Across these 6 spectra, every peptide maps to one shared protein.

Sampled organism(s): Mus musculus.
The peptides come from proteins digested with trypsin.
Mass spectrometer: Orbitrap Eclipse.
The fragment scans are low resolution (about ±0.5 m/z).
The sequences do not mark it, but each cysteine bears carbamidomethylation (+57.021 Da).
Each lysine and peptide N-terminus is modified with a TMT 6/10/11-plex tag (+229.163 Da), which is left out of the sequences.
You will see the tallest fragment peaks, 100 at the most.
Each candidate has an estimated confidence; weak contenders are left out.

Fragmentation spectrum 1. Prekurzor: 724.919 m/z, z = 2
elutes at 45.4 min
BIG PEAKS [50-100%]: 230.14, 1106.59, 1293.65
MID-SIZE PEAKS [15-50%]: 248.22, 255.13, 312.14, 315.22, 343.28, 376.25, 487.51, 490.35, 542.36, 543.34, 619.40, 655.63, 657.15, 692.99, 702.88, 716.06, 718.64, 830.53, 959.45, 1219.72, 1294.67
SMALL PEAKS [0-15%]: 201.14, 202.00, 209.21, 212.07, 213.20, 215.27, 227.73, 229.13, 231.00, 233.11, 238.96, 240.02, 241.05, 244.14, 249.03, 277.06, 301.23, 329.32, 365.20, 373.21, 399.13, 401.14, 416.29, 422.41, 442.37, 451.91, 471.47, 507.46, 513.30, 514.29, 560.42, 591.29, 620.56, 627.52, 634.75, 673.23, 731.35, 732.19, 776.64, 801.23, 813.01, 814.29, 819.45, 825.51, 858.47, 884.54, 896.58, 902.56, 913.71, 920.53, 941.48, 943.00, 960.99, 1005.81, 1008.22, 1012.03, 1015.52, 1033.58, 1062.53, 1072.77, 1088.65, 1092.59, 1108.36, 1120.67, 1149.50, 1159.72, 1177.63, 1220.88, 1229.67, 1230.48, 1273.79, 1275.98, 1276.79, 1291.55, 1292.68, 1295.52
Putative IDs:
1) LFEVTTLSGPR (0.99)
Assignments: 329.32 is y3, 416.29 is y4, 731.35 is y7, 830.53 is y8, 959.45 is y9, 1106.59 is y10, 343.28 is b1, 490.35 is b2, 619.40 is b3, 819.45 is b5, 920.53 is b6, 1033.58 is b7, 1120.67 is b8, 1177.63 is b9, 255.13 is y2-NH3, 312.14 is y3-NH3, 941.48 is y9-H2O, 1088.65 is y10-H2O, 902.56 is b6-H2O, 1159.72 is b9-H2O, 315.22 is a1, 716.06 is precursor-H2O²⁺, 620.56 is b3 iso1

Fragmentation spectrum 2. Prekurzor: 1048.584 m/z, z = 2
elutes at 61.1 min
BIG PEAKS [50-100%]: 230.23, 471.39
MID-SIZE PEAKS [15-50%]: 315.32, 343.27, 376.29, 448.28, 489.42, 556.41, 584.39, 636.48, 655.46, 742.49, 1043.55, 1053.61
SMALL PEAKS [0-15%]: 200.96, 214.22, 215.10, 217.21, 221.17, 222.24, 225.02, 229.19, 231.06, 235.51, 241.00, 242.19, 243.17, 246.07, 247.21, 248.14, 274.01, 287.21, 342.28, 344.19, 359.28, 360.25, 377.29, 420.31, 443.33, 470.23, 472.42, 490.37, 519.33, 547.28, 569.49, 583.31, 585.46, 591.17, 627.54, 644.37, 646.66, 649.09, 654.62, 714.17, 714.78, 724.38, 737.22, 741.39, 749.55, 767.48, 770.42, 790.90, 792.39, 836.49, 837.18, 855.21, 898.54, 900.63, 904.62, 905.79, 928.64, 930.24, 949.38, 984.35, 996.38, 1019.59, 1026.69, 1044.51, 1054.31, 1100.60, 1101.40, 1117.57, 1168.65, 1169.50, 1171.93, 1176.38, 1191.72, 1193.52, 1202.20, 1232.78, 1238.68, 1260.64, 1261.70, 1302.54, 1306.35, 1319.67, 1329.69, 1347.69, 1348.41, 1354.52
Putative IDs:
1) LQLASWDGCSLFIK (0.99)
Assignments: 376.29 is y1, 489.42 is y2, 636.48 is y3, 749.55 is y4, 836.49 is y5, 1053.61 is y7, 1168.65 is y8, 343.27 is b1, 584.39 is b3, 655.46 is b4, 742.49 is b5, 928.64 is b6, 1043.55 is b7, 1100.60 is b8, 1260.64 is b9, 1347.69 is b10, 359.28 is y1-NH3, 724.38 is b5-H2O, 1329.69 is b10-H2O, 315.32 is a1, 443.33 is a2, 556.41 is a3, 627.54 is a4, 900.63 is a6, 1319.67 is a10, 471.39 is b2 or y2-H2O, 377.29 is y1 iso1, 490.37 is y2 iso1, 585.46 is b3 iso1, 1044.51 is b7 iso1, 1169.50 is y8 iso1, 1261.70 is b9 iso1

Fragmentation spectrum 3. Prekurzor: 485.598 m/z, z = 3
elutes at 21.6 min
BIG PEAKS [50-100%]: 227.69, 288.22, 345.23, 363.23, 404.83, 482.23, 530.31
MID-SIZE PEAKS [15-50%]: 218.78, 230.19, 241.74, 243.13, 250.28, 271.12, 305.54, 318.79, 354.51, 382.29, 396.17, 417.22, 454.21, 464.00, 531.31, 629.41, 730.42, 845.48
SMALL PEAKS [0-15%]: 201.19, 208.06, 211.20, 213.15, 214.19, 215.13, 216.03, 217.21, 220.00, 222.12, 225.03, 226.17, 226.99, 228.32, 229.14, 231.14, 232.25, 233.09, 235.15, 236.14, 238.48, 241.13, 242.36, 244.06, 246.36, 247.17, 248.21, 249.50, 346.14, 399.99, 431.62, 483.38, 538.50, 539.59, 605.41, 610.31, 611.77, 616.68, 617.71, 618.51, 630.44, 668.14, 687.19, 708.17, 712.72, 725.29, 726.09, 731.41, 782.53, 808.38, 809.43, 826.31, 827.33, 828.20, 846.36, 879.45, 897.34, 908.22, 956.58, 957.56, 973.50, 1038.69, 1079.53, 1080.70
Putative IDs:
1) DHQDTVLEIR (0.99)
Assignments: 288.22 is y2, 417.22 is y3, 530.31 is y4, 629.41 is y5, 730.42 is y6, 845.48 is y7, 973.50 is y8, 345.23 is b1, 482.23 is b2, 241.74 is b2²⁺, 610.31 is b3, 725.29 is b4, 363.23 is b4²⁺, 826.31 is b5, 271.12 is y2-NH3, 808.38 is b5-H2O, 404.83 is b5-H2O²⁺, 454.21 is a2, 483.38 is b2 iso1, 531.31 is y4 iso1, 630.44 is y5 iso1, 726.09 is b4 iso1, 731.41 is y6 iso1, 809.43 is b5-H2O iso1, 846.36 is y7 iso1

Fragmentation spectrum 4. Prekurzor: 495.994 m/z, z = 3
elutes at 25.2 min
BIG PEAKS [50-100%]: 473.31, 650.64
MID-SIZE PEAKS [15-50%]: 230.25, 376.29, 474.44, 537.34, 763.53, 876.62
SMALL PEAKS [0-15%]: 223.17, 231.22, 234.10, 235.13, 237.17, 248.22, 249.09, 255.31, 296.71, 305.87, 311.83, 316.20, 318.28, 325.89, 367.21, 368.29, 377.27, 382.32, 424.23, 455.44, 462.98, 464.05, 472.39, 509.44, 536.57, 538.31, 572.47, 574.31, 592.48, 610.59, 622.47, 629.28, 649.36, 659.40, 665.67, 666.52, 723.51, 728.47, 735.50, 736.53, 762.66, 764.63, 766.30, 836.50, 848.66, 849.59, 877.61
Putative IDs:
1) HGLLLIHPK (0.99)
Assignments: 376.29 is y1, 473.31 is y2, 237.17 is y2²⁺, 610.59 is y3, 305.87 is y3²⁺, 723.51 is y4, 367.21 is b1, 424.23 is b2, 537.34 is b3, 650.64 is b4, 325.89 is b4²⁺, 763.53 is b5, 382.32 is b5²⁺, 876.62 is b6, 509.44 is a3, 377.27 is y1 iso1, 474.44 is y2 iso1, 538.31 is b3 iso1, 764.63 is b5 iso1, 877.61 is b6 iso1

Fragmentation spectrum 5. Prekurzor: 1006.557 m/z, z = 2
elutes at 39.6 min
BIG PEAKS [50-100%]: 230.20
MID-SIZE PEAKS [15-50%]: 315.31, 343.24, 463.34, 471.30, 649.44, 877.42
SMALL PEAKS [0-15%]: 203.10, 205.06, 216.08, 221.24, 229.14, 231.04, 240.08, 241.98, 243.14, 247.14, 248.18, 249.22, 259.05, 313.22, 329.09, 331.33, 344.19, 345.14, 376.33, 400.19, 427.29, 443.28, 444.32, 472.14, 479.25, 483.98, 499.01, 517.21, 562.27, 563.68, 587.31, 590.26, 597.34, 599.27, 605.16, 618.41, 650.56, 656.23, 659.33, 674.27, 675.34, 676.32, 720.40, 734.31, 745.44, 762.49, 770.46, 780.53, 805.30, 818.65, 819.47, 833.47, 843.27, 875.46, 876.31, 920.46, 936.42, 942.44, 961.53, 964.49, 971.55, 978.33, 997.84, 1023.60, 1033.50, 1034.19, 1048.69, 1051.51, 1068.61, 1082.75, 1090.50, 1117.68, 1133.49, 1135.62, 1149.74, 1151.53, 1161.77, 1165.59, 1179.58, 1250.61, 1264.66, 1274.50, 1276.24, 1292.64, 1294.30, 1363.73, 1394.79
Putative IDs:
1) IQFGSDSSQLASVSK (0.99)
Assignments: 376.33 is y1, 463.34 is y2, 562.27 is y3, 649.44 is y4, 720.40 is y5, 833.47 is y6, 1048.69 is y8, 1135.62 is y9, 343.24 is b1, 471.30 is b2, 618.41 is b3, 675.34 is b4, 762.49 is b5, 877.42 is b6, 964.49 is b7, 1051.51 is b8, 1179.58 is b9, 1292.64 is b10, 1363.73 is b11, 1117.68 is y9-H2O, 745.44 is b5-NH3, 1033.50 is b8-H2O, 315.31 is a1, 443.28 is a2, 1151.53 is a9, 1264.66 is a10, 472.14 is b2 iso1, 650.56 is y4 iso1, 676.32 is b4 iso1

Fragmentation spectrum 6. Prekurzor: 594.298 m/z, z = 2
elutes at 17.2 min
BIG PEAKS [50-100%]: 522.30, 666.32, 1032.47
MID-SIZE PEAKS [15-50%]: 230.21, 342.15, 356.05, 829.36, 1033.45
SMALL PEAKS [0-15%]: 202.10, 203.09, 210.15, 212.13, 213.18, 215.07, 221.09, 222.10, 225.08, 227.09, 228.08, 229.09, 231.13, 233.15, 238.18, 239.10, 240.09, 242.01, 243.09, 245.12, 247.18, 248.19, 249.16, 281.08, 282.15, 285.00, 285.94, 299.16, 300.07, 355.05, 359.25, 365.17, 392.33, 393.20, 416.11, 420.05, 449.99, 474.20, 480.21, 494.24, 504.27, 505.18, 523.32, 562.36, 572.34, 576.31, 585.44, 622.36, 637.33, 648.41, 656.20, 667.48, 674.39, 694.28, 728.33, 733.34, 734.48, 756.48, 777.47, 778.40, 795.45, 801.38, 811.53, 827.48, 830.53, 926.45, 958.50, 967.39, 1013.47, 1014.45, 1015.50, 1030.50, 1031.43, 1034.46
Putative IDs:
1) YTGDYPSR (0.99)
Assignments: 359.25 is y3, 522.30 is y4, 637.33 is y5, 694.28 is y6, 795.45 is y7, 393.20 is b1, 494.24 is b2, 666.32 is b4, 829.36 is b5, 926.45 is b6, 1013.47 is b7, 245.12 is y2-NH3, 342.15 is y3-NH3, 504.27 is y4-H2O, 505.18 is y4-NH3, 648.41 is b4-H2O, 365.17 is a1, 801.38 is a5, 585.44 is precursor-H2O²⁺, 667.48 is b4 iso1, 830.53 is b5 iso1

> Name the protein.
Unconventional myosin-VIIb (Myo7b, Q99MZ6).